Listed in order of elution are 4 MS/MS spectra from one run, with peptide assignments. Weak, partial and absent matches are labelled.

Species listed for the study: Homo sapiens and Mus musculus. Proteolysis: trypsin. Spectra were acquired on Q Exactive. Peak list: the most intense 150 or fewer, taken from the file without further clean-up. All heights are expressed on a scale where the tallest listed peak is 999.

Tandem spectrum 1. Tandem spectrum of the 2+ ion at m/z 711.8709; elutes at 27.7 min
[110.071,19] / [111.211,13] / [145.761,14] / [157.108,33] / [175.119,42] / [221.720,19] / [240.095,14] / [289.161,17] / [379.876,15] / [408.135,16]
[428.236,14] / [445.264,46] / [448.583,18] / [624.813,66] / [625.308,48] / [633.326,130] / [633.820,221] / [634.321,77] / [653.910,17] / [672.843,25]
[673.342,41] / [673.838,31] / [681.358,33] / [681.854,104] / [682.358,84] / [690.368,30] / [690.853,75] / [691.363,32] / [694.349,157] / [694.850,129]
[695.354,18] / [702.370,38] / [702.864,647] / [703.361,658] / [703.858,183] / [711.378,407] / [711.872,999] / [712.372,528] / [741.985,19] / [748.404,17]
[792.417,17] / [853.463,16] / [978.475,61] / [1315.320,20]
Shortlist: {"RHQLQEAN(deam)RNR": "98%"}
Fragment matches:
711.872 p++
703.361 p-NH3++
702.864 p-H2O++
712.372 p++ isotope
633.820 y10++
703.858 p-NH3++ isotope
634.321 y10++ isotope
624.813 b10++
978.475 b8
445.264 y3
175.119 y1
157.108 y1-H2O
110.071 H immonium
792.417 b6
289.161 y2
428.236 y3-NH3

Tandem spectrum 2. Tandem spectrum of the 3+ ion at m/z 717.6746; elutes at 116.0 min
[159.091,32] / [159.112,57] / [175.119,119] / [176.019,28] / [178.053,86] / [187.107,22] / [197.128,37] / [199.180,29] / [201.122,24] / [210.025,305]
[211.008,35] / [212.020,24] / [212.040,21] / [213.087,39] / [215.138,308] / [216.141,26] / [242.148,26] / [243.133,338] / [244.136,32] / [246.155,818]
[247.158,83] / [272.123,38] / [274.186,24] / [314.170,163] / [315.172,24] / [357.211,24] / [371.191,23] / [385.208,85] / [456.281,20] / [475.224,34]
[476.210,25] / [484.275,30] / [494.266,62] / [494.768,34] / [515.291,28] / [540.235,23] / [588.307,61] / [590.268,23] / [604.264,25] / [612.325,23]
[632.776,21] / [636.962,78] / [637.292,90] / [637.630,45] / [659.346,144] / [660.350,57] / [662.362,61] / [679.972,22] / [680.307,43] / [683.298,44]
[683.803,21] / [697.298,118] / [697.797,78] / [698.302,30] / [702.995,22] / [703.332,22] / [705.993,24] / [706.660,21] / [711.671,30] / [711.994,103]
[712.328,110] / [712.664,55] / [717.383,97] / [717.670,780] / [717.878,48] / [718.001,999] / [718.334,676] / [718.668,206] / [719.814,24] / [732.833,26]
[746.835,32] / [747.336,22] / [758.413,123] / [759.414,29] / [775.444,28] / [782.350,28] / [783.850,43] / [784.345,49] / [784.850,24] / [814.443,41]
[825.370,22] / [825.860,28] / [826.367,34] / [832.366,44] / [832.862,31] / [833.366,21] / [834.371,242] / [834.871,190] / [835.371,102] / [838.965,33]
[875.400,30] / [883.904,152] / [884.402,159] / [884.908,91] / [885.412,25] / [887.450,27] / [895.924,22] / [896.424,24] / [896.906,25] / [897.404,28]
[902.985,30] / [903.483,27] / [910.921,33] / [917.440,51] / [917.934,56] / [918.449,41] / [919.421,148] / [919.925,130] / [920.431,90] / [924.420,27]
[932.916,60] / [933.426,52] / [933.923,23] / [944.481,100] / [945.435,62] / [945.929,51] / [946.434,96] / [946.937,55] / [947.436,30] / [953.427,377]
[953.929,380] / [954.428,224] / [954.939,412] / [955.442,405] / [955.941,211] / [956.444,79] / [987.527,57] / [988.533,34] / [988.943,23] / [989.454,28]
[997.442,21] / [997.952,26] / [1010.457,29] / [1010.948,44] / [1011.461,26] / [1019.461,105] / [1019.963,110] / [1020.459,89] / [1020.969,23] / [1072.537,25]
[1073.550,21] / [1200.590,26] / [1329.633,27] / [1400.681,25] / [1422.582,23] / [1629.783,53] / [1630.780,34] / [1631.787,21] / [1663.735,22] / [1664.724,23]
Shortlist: {"LEAAVTQAEQQGEVALNDAR, carrying a potassium ion in place of a proton (+37.956 Da) at an undetermined site": "90%"}
Fragment matches:
718.001 p+++ isotope
246.155 y2
717.670 p+++
718.334 p+++ 2nd isotope
954.939 y18++
955.442 y18++ isotope
243.133 b2
215.138 a2
834.371 y15++
955.941 y18++ 2nd isotope
718.668 p+++ 3rd isotope
834.871 y15++ isotope
314.170 b3
884.402 y16++ isotope
883.904 y16++
919.421 y17++
659.346 y6
919.925 y17++ isotope
758.413 y7
175.119 y1
712.328 p-NH3+++ isotope
1019.963 y19++ isotope
1019.461 y19++
711.994 p-NH3+++
835.371 y15++ 2nd isotope
944.481 y9
946.434 y18-NH3++
884.908 y16++ 2nd isotope
920.431 y17++ 2nd isotope
637.292 y18+++ isotope
1020.459 y19++ 2nd isotope
385.208 b4
247.158 y2 isotope
956.444 y18++ 3rd isotope
636.962 y18+++
588.307 y5
660.350 y6 isotope
946.937 y18-NH3++ isotope
712.664 p-NH3+++ 2nd isotope
784.345 y14++ isotope
637.630 y18+++ 2nd isotope
1010.948 y19-NH3++
783.850 y14++
680.307 y19+++ isotope
272.123 internal EAA
826.367 y15-NH3++ isotope
475.224 y4
244.136 b2 isotope
875.400 y16-NH3++
484.275 b5
711.671 p-H2O+++
947.436 y18-NH3++ 2nd isotope
1010.457 y19-H2O++
759.414 y7 isotope
825.860 y15-NH3++
887.450 y8
242.148 internal AAV
1200.590 y11
216.141 a2 isotope
885.412 y16++ 3rd isotope
1072.537 y10
784.850 y14++ 2nd isotope
315.172 b3 isotope
201.122 internal VT
719.814 y13++
357.211 a4
1020.969 y19++ 3rd isotope
371.191 internal EAAV
825.370 y15-H2O++
679.972 y19+++
1073.550 y10 isotope
456.281 a5

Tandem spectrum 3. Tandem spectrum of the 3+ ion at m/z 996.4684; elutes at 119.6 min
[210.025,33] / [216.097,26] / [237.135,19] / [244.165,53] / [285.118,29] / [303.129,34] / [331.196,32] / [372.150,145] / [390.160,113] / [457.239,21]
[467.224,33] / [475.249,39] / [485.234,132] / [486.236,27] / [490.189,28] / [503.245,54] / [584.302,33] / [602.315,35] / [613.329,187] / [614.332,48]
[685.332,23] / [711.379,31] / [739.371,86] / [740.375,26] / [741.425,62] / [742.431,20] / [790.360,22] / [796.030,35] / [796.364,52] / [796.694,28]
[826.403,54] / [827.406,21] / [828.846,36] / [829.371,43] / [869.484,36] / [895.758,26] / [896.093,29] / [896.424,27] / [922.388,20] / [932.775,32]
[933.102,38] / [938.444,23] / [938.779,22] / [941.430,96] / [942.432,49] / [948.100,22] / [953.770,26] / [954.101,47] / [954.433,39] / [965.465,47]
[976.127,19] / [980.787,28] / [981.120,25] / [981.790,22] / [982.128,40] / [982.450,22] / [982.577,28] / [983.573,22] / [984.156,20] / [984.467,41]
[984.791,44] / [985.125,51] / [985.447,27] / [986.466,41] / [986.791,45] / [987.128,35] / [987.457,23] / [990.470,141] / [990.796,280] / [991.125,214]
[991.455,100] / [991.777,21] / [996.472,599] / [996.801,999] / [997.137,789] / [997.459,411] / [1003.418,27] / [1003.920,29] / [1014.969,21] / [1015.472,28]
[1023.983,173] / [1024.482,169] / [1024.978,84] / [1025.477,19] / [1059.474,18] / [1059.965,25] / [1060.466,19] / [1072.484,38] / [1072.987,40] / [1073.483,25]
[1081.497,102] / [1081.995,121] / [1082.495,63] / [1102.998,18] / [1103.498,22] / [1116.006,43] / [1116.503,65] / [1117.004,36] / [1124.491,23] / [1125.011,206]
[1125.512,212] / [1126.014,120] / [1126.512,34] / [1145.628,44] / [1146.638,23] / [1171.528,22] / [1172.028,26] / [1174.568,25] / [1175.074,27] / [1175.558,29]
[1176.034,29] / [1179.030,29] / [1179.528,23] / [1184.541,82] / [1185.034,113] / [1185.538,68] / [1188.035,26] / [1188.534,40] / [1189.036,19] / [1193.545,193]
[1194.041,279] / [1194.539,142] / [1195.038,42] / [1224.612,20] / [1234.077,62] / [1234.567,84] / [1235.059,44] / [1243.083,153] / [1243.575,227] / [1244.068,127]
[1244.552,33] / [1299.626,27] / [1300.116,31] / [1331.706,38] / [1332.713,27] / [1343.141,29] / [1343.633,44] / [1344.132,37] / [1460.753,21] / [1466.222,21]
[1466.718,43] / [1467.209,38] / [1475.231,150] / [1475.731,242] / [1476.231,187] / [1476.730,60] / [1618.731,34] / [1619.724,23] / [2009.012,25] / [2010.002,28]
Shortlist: {"SSQSLVHSNGNTYLNWY(ph)LQKAGQSPK": "55%", "SSQSLVHSNGNTY(ph)LNWYLQKAGQSPK": "35%"}
Fragment matches for the leading candidate:
996.801 p+++ isotope
997.137 p+++ 2nd isotope
996.472 p+++
990.796 p-NH3+++
1194.041 y20++ isotope
1243.575 y21++ isotope
991.125 p-NH3+++ isotope
1125.512 y19++ isotope
1125.011 y19++
1193.545 y20++
1243.083 y21++
372.150 b4-H2O
1194.539 y20++ 2nd isotope
990.470 p-H2O+++
485.234 b5-H2O
1244.068 y21++ 2nd isotope
1081.995 y18++ isotope
1126.014 y19++ 2nd isotope
390.160 b4
1185.034 y20-H2O++ isotope
1081.497 y18++
991.455 p-NH3+++ 2nd isotope
739.371 b7
1184.541 y20-H2O++
1185.538 y20-H2O++ 2nd isotope
1116.503 y19-NH3++
1082.495 y18++ 2nd isotope
1234.077 y21-H2O++
826.403 b8
503.245 b5
244.165 y2
1343.633 y23++ isotope
1116.006 y19-H2O++
1195.038 y20++ 3rd isotope
475.249 a5
1344.132 y23++ 2nd isotope
1117.004 y19-NH3++ isotope
602.315 b6
303.129 b3
1126.512 y19++ 3rd isotope
584.302 b6-H2O
331.196 y3
711.379 a7
285.118 b3-H2O
896.093 y23+++ isotope
1343.141 y23++
896.424 y23+++ 2nd isotope
1299.626 y22++
486.236 b5-H2O isotope
216.097 internal SQ
740.375 b7 isotope
895.758 y23+++
938.444 y24+++
938.779 y24+++ isotope
827.406 b8 isotope
237.135 internal VH

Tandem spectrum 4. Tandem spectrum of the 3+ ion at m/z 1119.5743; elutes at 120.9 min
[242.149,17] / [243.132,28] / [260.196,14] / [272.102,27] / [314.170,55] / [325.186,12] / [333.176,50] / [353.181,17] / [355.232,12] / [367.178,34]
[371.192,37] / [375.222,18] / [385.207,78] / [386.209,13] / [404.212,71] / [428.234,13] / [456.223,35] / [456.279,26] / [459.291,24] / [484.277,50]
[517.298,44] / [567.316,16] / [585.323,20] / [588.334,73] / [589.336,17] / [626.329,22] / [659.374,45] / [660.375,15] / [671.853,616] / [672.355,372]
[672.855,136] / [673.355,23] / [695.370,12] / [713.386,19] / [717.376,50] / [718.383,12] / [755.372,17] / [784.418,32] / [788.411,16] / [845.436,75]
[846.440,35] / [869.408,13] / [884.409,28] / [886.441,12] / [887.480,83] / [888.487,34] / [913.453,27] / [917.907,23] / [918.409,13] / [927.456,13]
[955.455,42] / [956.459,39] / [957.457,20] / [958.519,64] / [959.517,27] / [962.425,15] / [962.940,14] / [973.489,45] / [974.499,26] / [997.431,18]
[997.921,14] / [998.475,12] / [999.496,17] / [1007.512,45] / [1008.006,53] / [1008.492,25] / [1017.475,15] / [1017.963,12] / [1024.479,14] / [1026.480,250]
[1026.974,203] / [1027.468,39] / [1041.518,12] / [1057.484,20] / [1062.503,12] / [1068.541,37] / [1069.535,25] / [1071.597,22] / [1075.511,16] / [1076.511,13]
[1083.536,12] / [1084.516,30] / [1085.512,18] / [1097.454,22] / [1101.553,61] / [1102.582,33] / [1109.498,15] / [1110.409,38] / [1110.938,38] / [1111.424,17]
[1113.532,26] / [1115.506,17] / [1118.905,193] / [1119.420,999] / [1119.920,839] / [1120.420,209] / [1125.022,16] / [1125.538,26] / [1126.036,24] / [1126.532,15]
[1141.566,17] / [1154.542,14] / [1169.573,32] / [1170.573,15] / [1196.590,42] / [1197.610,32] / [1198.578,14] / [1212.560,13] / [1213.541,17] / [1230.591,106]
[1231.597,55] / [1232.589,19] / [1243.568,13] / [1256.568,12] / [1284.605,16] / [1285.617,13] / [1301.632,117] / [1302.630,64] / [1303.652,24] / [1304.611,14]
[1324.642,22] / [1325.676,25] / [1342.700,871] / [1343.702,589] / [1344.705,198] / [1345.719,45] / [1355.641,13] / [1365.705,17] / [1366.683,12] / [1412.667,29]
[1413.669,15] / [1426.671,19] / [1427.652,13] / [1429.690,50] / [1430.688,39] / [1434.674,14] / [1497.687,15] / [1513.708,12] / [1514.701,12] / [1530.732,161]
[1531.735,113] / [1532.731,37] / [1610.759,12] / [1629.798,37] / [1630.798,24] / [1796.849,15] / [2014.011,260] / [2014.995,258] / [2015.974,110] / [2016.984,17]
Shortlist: {"LEAAVAEAEQQGEAALADARC(cam)KLAELEGALQK via the M+3 peak": "85%"}
Fragment matches:
1342.700 y12-NH3
671.853 y12-NH3++
1343.702 y12-NH3 isotope
672.355 y12-NH3++ isotope
1344.705 y12-NH3 2nd isotope
672.855 y12-NH3++ 2nd isotope
887.480 y8
385.207 b4
958.519 y9
314.170 b3
484.277 b5
1345.719 y12-NH3 3rd isotope
371.192 internal EAAV
888.487 y8 isotope
243.132 b2
959.517 y9 isotope
456.279 a5
459.291 y4
673.355 y12-NH3++ 3rd isotope
1071.597 y10
242.149 internal AAV
1198.578 b23++
386.209 b4 isotope